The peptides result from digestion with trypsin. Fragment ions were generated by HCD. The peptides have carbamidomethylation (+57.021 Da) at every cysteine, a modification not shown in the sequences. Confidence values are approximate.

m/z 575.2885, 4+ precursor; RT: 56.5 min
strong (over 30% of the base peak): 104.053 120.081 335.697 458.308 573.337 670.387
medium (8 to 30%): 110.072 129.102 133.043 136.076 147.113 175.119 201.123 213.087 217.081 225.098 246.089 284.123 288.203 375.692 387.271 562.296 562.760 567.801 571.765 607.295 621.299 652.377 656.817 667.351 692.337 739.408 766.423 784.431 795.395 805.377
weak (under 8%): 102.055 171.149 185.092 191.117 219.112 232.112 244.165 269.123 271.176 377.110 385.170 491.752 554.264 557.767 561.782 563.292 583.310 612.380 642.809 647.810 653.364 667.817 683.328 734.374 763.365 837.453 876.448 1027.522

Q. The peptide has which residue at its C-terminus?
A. Residue: arginine (R).

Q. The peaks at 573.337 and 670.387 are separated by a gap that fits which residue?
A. Measured gap 97.050 versus residue mass 97.053: a match to proline (P).

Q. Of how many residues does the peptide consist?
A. Peptide length = 21 residues.

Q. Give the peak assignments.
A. 175.119 is y1 | 288.203 is y2 | 387.271 is y3 | 458.308 is y4 | 573.337 is y5 | 670.387 is y6 | 335.697 is y6 2+ | 784.431 is y7 | 225.098 is b2 | 554.264 is b5 | 667.351 is b6 | 766.423 is b7 | 491.752 is b9 2+ | 571.765 is b10 2+ | 621.299 is b11 2+ | 656.817 is b12 2+ | 692.337 is b13 2+ | 271.176 is y2-NH3 | 652.377 is y6-H2O | 653.364 is y6-NH3 | 269.123 is b5-NH3 2+ | 562.760 is b10-H2O 2+ | 647.810 is b12-H2O 2+ | 683.328 is b13-H2O 2+ | 185.092 is int PD-CO | 201.123 is int VT | 213.087 is int PD | 217.081 is int TD | 246.089 is int MN | 284.123 is int PDA | 377.110 is int TDC | 104.053 is imm(M) | 110.072 is imm(H) | 133.043 is imm(C(cam))

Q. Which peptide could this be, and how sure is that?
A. {"SHSNKLVTDCVAAMNPDAVLR": 0.99}

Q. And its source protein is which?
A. 3'(2'),5'-bisphosphate nucleotidase 1 (BPNT1, O95861), residues 197 to 217.